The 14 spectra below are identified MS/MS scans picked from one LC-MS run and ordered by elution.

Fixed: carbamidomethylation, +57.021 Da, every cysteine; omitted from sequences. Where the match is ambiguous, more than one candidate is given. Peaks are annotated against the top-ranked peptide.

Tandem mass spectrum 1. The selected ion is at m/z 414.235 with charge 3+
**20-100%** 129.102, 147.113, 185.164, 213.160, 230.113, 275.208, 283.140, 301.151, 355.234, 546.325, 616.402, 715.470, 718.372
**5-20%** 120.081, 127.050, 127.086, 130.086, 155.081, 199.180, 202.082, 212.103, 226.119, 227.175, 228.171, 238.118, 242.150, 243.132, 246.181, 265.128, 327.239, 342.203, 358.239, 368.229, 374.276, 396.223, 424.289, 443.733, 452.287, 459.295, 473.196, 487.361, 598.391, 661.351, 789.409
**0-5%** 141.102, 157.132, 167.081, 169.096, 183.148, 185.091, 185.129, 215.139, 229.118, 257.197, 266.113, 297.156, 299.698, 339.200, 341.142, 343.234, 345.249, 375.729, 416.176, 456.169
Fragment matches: 147.113 y1, 246.181 y2, 345.249 y3, 459.295 y4, 546.325 y5, 661.351 y6, 718.372 y7, 789.409 y8, 443.733 y9^2, 227.175 b2, 355.234 b4, 452.287 b5, 129.102 y1-H2O, 130.086 y1-NH3, 228.171 y2-H2O, 327.239 y3-H2O, 199.180 a2, 424.289 a5, 226.119 int AGP, 242.150 int LAG, 283.140 int GPAG, 297.156 int AGPA, 301.151 int SNV, 339.200 int LAGP, 341.142 int PAGD, 416.176 int DSNV
Candidate: ILAGPAGDSNVVK - 99%
Calculated mass: 1239.6823 Da
Matched intensity: 41%
Precursor neutral mass: 1239.683 Da

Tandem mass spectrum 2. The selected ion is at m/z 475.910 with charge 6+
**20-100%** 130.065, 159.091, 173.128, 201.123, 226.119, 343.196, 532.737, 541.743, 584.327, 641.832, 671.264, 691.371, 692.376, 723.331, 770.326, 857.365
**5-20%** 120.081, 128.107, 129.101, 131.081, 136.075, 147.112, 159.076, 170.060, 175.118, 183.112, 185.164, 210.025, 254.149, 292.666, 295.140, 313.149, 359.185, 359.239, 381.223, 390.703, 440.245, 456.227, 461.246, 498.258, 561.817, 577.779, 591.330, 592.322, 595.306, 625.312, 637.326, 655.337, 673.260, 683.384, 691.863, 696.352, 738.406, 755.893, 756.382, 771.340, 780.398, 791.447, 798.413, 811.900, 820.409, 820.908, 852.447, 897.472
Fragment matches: 147.112 y1, 584.327 y5, 292.666 y5^2, 683.384 y6, 561.817 y9^2, 641.832 y10^2, 691.371 y11^2, 461.246 y11^3, 755.893 y12^2, 820.409 y13^2, 798.413 b7, 897.472 b8, 756.382 b18^3, 129.101 y1-H2O, 852.447 y7-NH3, 811.900 y13-NH3^2, 381.223 b3-H2O, 592.322 b5-H2O, 780.398 b7-H2O, 390.703 b7-H2O^2, 440.245 b8-H2O^2, 159.091 imm. W, 820.908 y13^2 isotope
Candidate: EIRPNSTVQWEEVCRPWVSGHRK - 90%
Calculated mass: 2849.4144 Da
Matched intensity: 29%
Precursor neutral mass: 2849.416 Da

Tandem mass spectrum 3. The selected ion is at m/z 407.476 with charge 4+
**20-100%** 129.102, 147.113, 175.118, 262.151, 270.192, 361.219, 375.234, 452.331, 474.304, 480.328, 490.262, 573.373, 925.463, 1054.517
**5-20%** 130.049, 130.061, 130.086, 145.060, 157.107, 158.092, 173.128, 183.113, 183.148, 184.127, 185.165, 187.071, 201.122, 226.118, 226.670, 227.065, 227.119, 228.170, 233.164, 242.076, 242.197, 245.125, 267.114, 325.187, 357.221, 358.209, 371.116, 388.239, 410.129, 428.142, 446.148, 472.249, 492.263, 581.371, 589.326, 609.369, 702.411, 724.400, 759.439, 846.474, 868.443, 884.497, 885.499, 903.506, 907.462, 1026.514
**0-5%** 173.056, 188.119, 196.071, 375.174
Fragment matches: 175.118 y1, 262.151 y2, 375.234 y3, 188.119 y3^2, 474.304 y4, 573.373 y5, 702.411 y6, 759.439 y7, 846.474 y8, 903.506 y9, 270.192 b2, 184.127 b3^2, 480.328 b4, 609.369 b5, 724.400 b6, 868.443 b8, 925.463 b9, 1054.517 b10, 157.107 y1-H2O, 158.092 y1-NH3, 245.125 y2-NH3, 357.221 y3-H2O, 358.209 y3-NH3, 907.462 b9-H2O, 242.197 a2, 452.331 a4, 1026.514 a10, 145.060 int GS, 173.056 int DG, 173.128 int LS-CO, 183.113 int LS-H2O, 187.071 int GE, 201.122 int LS
Candidate: RIPIEDGSGEVVLSR - 99%
Calculated mass: 1625.8737 Da
Matched intensity: 70%
Precursor neutral mass: 1625.875 Da

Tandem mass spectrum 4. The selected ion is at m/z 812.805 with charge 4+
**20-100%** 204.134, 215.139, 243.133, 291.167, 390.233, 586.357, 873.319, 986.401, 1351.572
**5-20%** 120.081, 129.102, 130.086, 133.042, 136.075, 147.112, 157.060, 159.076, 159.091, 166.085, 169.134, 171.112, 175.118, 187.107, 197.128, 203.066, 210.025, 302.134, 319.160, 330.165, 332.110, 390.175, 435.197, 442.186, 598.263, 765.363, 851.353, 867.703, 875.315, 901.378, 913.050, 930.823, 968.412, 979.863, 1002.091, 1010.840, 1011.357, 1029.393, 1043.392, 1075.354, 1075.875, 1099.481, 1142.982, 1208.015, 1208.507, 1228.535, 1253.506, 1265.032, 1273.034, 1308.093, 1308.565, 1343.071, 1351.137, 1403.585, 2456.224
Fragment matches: 147.112 y1, 204.134 y2, 319.160 y3, 1029.393 y9, 930.823 y15^2, 1010.840 y16^2, 1075.354 y17^2, 435.197 b3, 598.263 b4, 873.319 b6, 986.401 b7, 1099.481 b8, 1228.535 b9, 129.102 y1-H2O, 130.086 y1-NH3, 187.107 y2-NH3, 302.134 y3-NH3, 851.353 y8-H2O, 133.042 imm. C(cam), 136.075 imm. Y
Candidate: RYDYCDILECEEECM[Oxidation]HCSGENYDGK - 90%
Calculated mass: 3247.1933 Da
Matched intensity: 31%
Precursor neutral mass: 3247.191 Da

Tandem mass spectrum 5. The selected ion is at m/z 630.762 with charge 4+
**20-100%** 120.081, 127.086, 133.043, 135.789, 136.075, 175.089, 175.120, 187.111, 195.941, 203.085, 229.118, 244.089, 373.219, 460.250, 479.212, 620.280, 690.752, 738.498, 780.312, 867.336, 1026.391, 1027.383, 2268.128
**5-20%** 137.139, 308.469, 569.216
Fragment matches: 175.120 y1, 373.219 y3, 187.111 y3^2, 460.250 y4, 620.280 y5, 780.312 y6, 867.336 y7, 1027.383 y8, 203.085 b2, 569.216 y9-H2O^2, 690.752 y11-H2O^2, 175.089 a2, 229.118 int ID, 479.212 int YSID, 133.043 imm. C(cam), 136.075 imm. Y
Candidate: AMYSIDINDVQDQCSCCSPTR - 90%
Calculated mass: 2519.0185 Da
Matched intensity: 69%
Precursor neutral mass: 2519.019 Da

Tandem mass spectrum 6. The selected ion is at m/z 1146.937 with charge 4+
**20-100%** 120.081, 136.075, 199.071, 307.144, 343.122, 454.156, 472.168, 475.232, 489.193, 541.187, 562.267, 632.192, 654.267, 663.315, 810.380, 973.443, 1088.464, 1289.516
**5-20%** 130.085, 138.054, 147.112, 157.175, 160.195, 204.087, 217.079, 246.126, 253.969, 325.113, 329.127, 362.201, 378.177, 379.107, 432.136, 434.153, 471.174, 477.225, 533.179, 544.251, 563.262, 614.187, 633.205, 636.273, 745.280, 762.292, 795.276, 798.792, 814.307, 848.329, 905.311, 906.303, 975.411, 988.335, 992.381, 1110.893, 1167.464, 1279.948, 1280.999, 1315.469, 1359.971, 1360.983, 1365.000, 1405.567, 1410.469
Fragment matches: 147.112 y1, 307.144 y2, 378.177 y3, 475.232 y4, 562.267 y5, 663.315 y6, 810.380 y7, 973.443 y8, 1088.464 y9, 199.071 b2, 343.122 b4, 472.168 b5, 632.192 b6, 745.280 b7, 905.311 b8, 1279.948 b22^2, 1359.971 b23^2, 130.085 y1-NH3, 544.251 y5-H2O, 636.273 y11-H2O^2, 325.113 b4-H2O, 454.156 b5-H2O, 614.187 b6-H2O, 329.127 int PAC, 379.107 int CMS, 432.136 int DSND, 434.153 int CIC, 471.174 int PEED, 120.081 imm. F, 136.075 imm. Y
Candidate: [Gln->pyro-Glu]-QSGSECICMSPEEDCSHHSEDLCVFDTDSNDYFTSPACK - 90%
Calculated mass: 4583.7175 Da
Matched intensity: 69%
Precursor neutral mass: 4583.719 Da

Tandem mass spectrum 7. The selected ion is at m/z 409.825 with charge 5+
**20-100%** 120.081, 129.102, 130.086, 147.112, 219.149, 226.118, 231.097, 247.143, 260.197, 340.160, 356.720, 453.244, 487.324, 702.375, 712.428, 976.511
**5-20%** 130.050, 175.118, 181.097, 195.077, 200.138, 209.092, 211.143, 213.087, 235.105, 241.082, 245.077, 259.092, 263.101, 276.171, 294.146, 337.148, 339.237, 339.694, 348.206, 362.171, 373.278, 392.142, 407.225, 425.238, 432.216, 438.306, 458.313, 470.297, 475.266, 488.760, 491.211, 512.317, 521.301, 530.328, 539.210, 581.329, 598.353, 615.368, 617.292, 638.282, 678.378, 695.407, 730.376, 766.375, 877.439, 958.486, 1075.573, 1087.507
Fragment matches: 147.112 y1, 260.197 y2, 373.278 y3, 487.324 y4, 712.428 y6, 356.720 y6^2, 247.143 b2, 362.171 b3, 491.211 b4, 638.282 b5, 766.375 b6, 432.216 b7^2, 976.511 b8, 488.760 b8^2, 1075.573 b9, 129.102 y1-H2O, 130.086 y1-NH3, 470.297 y4-NH3, 598.353 y5-NH3, 695.407 y6-NH3, 348.206 y6-NH3^2, 958.486 b8-H2O, 219.149 a2, 211.143 int PL, 226.118 int PQ, 231.097 int EE-CO, 235.105 int FD-CO, 241.082 int EE-H2O, 245.077 int DE, 259.092 int EE, 263.101 int FD, 276.171 int FK, 339.237 int KPL, 340.160 int PQN, 392.142 int FDE, 438.306 int KPLV, 453.244 int PQNL, 539.210 int FDEF, 120.081 imm. F
Candidate: VFDEFKPLVEEPQNLIK - 99%
Calculated mass: 2044.0881 Da
Matched intensity: 79%
Precursor neutral mass: 2044.089 Da

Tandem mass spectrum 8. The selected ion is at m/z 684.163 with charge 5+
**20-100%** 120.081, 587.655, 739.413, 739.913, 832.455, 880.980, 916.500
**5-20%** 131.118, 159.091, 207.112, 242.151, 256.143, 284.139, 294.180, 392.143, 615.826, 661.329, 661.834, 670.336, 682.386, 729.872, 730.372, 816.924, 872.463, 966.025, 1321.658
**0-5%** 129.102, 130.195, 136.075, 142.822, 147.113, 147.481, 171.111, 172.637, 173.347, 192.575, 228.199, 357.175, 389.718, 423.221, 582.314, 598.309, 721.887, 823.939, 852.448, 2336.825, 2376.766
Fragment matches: 147.113 y1, 682.386 y12^2, 739.413 y13^2, 832.455 y14^2, 880.980 y15^2, 587.655 y15^3, 916.500 y16^2, 966.025 y17^2, 242.151 b2, 357.175 b3, 670.336 b12^2, 129.102 y1-H2O, 823.939 y14-NH3^2, 872.463 y15-NH3^2, 1321.658 b12-H2O, 661.329 b12-H2O^2, 661.834 b12-NH3^2, 171.111 int GL, 256.143 int PW-CO, 284.139 int PW, 120.081 imm. F, 159.091 imm. W, 739.913 y13^2 isotope
Candidate: LQDGLLHITTCSFVAPWNSLSLAQRRGFTK - 90%
Calculated mass: 3415.7823 Da
Matched intensity: 77%
Precursor neutral mass: 3415.779 Da

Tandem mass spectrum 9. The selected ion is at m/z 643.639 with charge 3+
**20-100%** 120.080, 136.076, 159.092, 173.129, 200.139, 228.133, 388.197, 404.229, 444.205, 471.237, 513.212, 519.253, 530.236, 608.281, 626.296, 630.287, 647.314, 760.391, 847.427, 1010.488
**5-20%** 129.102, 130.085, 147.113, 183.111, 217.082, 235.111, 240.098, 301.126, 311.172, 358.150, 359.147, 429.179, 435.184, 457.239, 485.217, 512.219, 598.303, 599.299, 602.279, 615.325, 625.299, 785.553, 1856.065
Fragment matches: 147.113 y1, 404.229 y3, 519.253 y4, 647.314 y5, 760.391 y6, 847.427 y7, 1010.488 y8, 228.133 b2, 444.205 b4, 129.102 y1-H2O, 130.085 y1-NH3, 630.287 y5-NH3, 625.299 y10-H2O^2, 311.172 b3-H2O, 200.139 a2, 217.082 int TD, 435.184 int TDFA, 120.080 imm. F, 136.076 imm. Y, 159.092 imm. W
Candidate: NLTDFAEQYSIQDWAK - 99%
Calculated mass: 1927.8952 Da
Matched intensity: 63%
Precursor neutral mass: 1927.895 Da

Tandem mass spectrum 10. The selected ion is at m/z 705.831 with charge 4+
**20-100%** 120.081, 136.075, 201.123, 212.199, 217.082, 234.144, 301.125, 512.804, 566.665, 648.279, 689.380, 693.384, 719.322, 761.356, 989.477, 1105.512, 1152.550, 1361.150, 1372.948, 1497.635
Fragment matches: 234.144 y2, 689.380 y6, 989.477 y9, 1152.550 y10, 301.125 b2, 648.279 b5, 761.356 b6, 1105.512 b10, 201.123 int IS, 217.082 int DT, 120.081 imm. F, 136.075 imm. Y
Candidate: YHFEALADTGISSEFYDNANDLLSK - 90%
Calculated mass: 2819.2926 Da
Matched intensity: 71%
Precursor neutral mass: 2819.295 Da

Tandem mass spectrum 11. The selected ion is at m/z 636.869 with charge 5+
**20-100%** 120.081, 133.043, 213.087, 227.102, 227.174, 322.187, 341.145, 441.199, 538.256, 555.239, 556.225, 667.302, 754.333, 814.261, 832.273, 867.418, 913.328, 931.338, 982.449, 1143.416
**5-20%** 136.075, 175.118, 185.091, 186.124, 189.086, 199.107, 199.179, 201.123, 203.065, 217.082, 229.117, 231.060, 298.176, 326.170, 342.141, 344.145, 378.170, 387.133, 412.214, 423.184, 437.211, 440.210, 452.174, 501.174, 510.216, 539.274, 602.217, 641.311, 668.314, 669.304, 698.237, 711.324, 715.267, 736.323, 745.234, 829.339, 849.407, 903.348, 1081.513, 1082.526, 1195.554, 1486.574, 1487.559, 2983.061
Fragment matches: 175.118 y1, 322.187 y2, 437.211 y3, 538.256 y4, 667.302 y5, 754.333 y6, 867.418 y7, 982.449 y8, 1081.513 y9, 1195.554 y10, 711.324 y12^2, 231.060 b2, 745.234 b6, 832.273 b7, 931.338 b8, 1143.416 b10, 736.323 y6-H2O, 849.407 y7-H2O, 814.261 b7-H2O, 913.328 b8-H2O, 203.065 a2, 903.348 a8, 185.091 int PD-CO, 189.086 int SE-CO, 199.107 int PE-CO, 201.123 int IS, 213.087 int PD, 217.082 int SE, 227.102 int PE, 229.117 int DI, 326.170 int PDI, 341.145 int PEN, 344.145 int DID, 387.133 int CPE, 440.210 int PENV, 441.199 int PDID, 501.174 int CPEN, 555.239 int PENVD, 556.225 int PDIDD, 669.304 int PDIDDI, 120.081 imm. F, 133.043 imm. C(cam)
Candidate: DDFDHDSVPDIDDICPENVDISETDFR - 99%
Calculated mass: 3179.3149 Da
Matched intensity: 84%
Precursor neutral mass: 3179.309 Da

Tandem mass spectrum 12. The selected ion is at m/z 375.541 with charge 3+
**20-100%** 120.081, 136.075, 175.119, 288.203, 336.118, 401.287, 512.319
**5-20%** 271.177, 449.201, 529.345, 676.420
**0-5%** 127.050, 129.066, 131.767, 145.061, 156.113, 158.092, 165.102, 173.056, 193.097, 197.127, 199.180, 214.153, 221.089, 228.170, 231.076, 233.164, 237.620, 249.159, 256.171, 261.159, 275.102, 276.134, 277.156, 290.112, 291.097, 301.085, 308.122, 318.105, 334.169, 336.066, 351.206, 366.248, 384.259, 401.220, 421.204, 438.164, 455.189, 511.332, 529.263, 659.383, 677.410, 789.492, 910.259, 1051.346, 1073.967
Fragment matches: 175.119 y1, 288.203 y2, 401.287 y3, 529.345 y4, 676.420 y5, 789.492 y6, 173.056 b2, 336.118 b3, 449.201 b4, 158.092 y1-NH3, 271.177 y2-NH3, 384.259 y3-NH3, 511.332 y4-H2O, 512.319 y4-NH3, 659.383 y5-NH3, 318.105 b3-H2O, 145.061 a2, 308.122 a3, 421.204 a4, 233.164 int LF-CO, 249.159 int YL-CO, 261.159 int LF, 276.134 int FQ, 277.156 int YL, 120.081 imm. F, 136.075 imm. Y
Candidate: DGYLFQLLR - 99%
Calculated mass: 1123.6026 Da
Matched intensity: 88%
Precursor neutral mass: 1123.601 Da

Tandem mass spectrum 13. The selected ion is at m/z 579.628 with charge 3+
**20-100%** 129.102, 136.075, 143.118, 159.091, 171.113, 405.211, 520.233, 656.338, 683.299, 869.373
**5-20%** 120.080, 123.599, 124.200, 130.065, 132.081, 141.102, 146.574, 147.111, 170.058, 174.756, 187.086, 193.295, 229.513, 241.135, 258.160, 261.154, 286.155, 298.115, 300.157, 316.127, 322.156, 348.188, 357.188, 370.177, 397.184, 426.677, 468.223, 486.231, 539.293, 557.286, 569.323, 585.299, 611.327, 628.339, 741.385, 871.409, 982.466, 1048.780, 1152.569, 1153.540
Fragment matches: 147.111 y1, 261.154 y2, 348.188 y3, 405.211 y4, 520.233 y5, 683.299 y6, 869.373 y7, 982.466 y8, 1152.569 y10, 171.113 b2, 300.157 b3, 486.231 b4, 585.299 b5, 656.338 b6, 129.102 y1-H2O, 426.677 y7-NH3^2, 468.223 b4-H2O, 143.118 a2, 258.160 int WV-CO, 286.155 int WV, 316.127 int EW, 136.075 imm. Y, 159.091 imm. W
Candidate: GLEWVAVIWYDGSNK - 99%
Calculated mass: 1735.8570 Da
Matched intensity: 74%
Precursor neutral mass: 1735.862 Da

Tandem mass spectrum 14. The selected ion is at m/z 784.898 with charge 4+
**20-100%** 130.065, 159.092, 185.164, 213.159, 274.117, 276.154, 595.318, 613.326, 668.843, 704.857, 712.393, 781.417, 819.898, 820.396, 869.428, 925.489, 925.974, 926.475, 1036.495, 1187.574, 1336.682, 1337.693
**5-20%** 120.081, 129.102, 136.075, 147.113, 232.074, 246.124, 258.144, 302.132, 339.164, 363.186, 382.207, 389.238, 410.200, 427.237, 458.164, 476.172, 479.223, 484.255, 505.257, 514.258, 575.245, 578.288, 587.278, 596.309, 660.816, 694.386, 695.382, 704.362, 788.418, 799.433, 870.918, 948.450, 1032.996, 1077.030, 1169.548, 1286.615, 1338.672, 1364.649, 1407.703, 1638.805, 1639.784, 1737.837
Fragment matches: 147.113 y1, 276.154 y2, 389.238 y3, 788.418 y6, 925.489 y7, 1336.682 y10, 668.843 y10^2, 1407.703 y11, 704.362 y11^2, 1638.805 y13, 819.898 y13^2, 1737.837 y14, 869.428 y14^2, 925.974 y15^2, 427.237 b5, 514.258 b6, 613.326 b7, 712.393 b8, 799.433 b9, 1187.574 b12, 1286.615 b13, 129.102 y1-H2O, 258.144 y2-H2O, 339.164 b4-NH3, 410.200 b5-NH3, 595.318 b7-H2O, 596.309 b7-NH3, 694.386 b8-H2O, 695.382 b8-NH3, 781.417 b9-H2O, 1169.548 b12-H2O, 185.164 int VI-CO, 213.159 int VI, 232.074 int AC, 246.124 int SW-CO, 274.117 int SW, 302.132 int SDV, 159.092 imm. W, 820.396 y13^2 isotope, 926.475 y15^2 isotope, 1337.693 y10 isotope
Candidate: QGLGASVVSWSDVIVACAPWQHWNVLEK - 99%
Calculated mass: 3135.5600 Da
Matched intensity: 74%
Precursor neutral mass: 3135.563 Da

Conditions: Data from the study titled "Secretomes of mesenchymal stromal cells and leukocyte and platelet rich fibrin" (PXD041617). The sample was sourced from Homo sapiens. Experimental condition: material: L-PRF conditioned medium; extract: conditioned medium, 3 kDa ultrafiltration. The proteins were cleaved with trypsin. Acquired on LTQ Orbitrap Elite with HCD.